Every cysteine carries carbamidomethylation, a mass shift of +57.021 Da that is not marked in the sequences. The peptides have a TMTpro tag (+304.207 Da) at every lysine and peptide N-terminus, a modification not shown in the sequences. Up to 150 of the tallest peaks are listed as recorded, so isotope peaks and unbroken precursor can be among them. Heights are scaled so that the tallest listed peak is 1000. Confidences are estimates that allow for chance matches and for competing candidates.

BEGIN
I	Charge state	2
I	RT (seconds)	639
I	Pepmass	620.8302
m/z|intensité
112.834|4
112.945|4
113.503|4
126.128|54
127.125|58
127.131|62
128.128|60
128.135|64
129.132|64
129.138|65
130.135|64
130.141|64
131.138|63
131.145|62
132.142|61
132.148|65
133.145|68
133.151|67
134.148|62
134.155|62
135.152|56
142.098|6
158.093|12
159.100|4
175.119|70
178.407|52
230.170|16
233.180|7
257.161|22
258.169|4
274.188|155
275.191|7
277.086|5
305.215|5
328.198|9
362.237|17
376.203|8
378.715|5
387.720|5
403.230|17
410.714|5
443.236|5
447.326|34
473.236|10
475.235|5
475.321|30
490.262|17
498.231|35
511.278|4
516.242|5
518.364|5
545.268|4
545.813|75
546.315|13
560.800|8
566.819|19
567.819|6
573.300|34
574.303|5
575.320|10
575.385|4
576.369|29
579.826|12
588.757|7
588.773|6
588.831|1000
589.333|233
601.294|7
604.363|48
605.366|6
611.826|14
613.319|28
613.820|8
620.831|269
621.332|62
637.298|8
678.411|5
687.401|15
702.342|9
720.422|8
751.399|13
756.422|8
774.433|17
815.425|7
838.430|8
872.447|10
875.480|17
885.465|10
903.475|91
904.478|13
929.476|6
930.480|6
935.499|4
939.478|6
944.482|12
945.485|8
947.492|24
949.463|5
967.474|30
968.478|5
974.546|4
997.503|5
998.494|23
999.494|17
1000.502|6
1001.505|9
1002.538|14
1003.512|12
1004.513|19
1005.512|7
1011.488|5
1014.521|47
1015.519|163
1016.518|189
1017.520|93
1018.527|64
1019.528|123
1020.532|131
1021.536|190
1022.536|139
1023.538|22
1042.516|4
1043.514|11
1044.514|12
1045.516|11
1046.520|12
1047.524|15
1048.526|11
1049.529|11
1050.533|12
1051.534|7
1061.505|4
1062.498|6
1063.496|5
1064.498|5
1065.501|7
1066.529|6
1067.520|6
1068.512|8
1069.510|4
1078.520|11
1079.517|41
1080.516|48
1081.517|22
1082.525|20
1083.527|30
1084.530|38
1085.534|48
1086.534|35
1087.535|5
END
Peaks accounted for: {"588.831": "parent-CH4SO^2", "620.831": "parent^2", "589.333": "parent-CH4SO^2+i", "274.188": "y2", "903.475": "b6-CH4SO", "175.119": "y1", "133.145": "reporter", "133.151": "reporter", "132.148": "reporter", "129.138": "reporter", "128.135": "reporter", "129.132": "reporter", "130.135": "reporter", "130.141": "reporter", "131.138": "reporter", "134.148": "reporter", "621.332": "parent^2+i", "127.131": "reporter", "131.145": "reporter", "134.155": "reporter", "132.142": "reporter", "128.128": "reporter", "127.125": "reporter", "135.152": "reporter", "126.128": "reporter", "604.363": "b3", "573.300": "y5-CH4SO", "447.326": "a2", "475.321": "b2", "967.474": "b6", "576.369": "a3", "257.161": "y2-NH3", "403.230": "y3", "774.433": "b5-CH4SO", "490.262": "y4", "362.237": "b1", "687.401": "b4-CH4SO", "1002.538": "b7-CH4SO", "611.826": "parent-H2O^2", "751.399": "b4", "904.478": "b6-CH4SO+i", "158.093": "y1-NH3", "473.236": "y4-NH3", "702.342": "y6-CH4SO", "637.298": "y5", "838.430": "b5", "275.191": "y2+i", "815.425": "y7-CH4SO", "605.366": "b3+i", "939.478": "a6", "305.215": "tag ion", "949.463": "b6-H2O", "968.478": "b6+i", "574.303": "y5-CH4SO+i"}
Candidates, best first:
* GIEM[Oxidation]SEVR 99%
Elemental formula: C45[13C]7H90N12[15N]2O18S
Monoisotopic mass: 1239.6454 Da
Error: +0.4 ppm
Explained intensity: 61%
Bonds covered: 7 of 7
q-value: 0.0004
From protein: Dihydrolipoyl dehydrogenase, mitochondrial (DLD, P09622)
Protein positions: 110-117
Species: Homo sapiens
Measured neutral mass: 1239.646 Da

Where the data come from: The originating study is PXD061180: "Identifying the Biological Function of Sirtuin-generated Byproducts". Source species: Homo sapiens. Proteolysis: trypsin. Spectra were acquired by HCD fragmentation; the instrument was Orbitrap Fusion Lumos.